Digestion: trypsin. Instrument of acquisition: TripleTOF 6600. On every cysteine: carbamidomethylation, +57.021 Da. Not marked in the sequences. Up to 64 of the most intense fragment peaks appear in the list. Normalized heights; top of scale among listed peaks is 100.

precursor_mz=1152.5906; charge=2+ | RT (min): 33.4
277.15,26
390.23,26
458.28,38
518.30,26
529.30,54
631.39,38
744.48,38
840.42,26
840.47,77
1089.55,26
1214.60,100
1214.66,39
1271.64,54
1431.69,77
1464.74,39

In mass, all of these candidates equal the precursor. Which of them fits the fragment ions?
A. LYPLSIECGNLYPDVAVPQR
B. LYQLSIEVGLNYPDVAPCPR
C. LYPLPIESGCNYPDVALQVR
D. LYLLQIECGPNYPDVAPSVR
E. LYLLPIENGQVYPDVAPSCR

(D)
The matched b and y ions number 1 for A, 2 for B, 1 for C, 11 for D and 2 for E.

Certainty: 0.98
Fragment assignments:
1214.60 y(11)
1431.69 y(13)
840.47 y(8)
529.30 y(5)
1271.64 y(12)
1464.74 b(12)
744.48 b(6)
458.28 y(4)
631.39 b(5)
277.15 b(2)
390.23 b(3)
518.30 internal YLLQ